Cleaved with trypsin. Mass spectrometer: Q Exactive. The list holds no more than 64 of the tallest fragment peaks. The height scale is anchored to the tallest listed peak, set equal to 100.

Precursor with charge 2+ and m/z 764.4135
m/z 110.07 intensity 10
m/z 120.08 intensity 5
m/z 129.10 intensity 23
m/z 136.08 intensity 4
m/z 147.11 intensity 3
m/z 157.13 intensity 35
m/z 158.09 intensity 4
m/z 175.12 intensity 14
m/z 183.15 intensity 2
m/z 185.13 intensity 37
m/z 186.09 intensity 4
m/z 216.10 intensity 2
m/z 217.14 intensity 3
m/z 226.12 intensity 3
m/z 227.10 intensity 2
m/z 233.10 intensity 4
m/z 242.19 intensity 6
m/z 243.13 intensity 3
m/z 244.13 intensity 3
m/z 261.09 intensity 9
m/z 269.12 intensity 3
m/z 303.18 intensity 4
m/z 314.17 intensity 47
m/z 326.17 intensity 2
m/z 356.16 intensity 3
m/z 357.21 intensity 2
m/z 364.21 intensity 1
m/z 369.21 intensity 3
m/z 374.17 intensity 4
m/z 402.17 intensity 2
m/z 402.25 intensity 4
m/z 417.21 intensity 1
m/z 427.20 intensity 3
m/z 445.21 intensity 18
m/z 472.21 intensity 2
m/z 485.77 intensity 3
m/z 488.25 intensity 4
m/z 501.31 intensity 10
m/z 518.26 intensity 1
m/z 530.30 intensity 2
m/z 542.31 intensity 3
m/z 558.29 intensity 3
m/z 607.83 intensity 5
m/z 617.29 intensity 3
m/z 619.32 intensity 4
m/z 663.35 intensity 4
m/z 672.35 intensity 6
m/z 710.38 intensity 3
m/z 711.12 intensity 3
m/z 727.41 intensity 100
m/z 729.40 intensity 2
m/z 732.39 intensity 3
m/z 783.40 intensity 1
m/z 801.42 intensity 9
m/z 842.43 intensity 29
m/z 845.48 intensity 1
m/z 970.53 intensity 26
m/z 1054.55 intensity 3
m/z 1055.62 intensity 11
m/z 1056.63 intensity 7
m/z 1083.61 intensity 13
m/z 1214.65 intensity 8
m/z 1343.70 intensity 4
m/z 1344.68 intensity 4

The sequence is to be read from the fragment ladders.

The precursor at m/z 764.4135, charge 2+, has a neutral mass of 1526.812 Da.

y series | from C-terminus | start H2O + H+ (19.018):
y1 175.12: +156.10 = R
y2 303.18: +128.06 = Q
y3 402.25: +99.07 = V
y4 501.31: +99.06 = V
y6 727.41: +226.10 = a gap that fits E + P (order open)
y7 842.43: +115.02 = D
y8 970.53: +128.10 = K
y9 1083.61: +113.08 = L/I
y10 1214.65: +131.04 = M
y11 1343.70: +129.05 = E
Between the last y ion and the whole peptide (MH+): 184.12 = a gap that fits A + L/I (order open)

The b series is read from the N-terminus and starts from a proton (1.007):
b2 185.13: +184.12 = a gap that fits A + L/I (order open)
b3 314.17: +129.04 = E
b4 445.21: +131.04 = M
b5 558.29: +113.08 = L/I
b7 801.42: +243.13 = a gap that fits D + K, or R + S (order open)

Together the steps give <gap 184.12>EMLKD<gap 226.10>VVQR, with each open stretch written as its mass. Leu and Ile weigh the same, so both are written L.

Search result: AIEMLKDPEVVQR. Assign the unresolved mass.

184.12 = AI (calculated 184.121)
226.10 = PE (calculated 226.095)
The whole peptide comes to 1526.813 Da, against 1526.812 measured.

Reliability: near certain
Peaks accounted for:
175.12 y1
303.18 y2
402.25 y3
501.31 y4
727.41 y6
364.21 y6²⁺
842.43 y7
970.53 y8
485.77 y8²⁺
1083.61 y9
542.31 y9²⁺
1214.65 y10
607.83 y10²⁺
1343.70 y11
672.35 y11²⁺
185.13 b2
314.17 b3
445.21 b4
558.29 b5
801.42 b7
158.09 y1-NH3
710.38 y6-NH3
663.35 y11-H2O²⁺
427.20 b4-H2O
783.40 b7-H2O
157.13 a2
417.21 a4
530.30 a5
227.10 int. PE
233.10 int. EM-CO
242.19 int. LK
243.13 int. IE
244.13 int. KD
261.09 int. EM
326.17 int. PEV
356.16 int. IEM-H2O
357.21 int. LKD
374.17 int. IEM
488.25 int. MLKD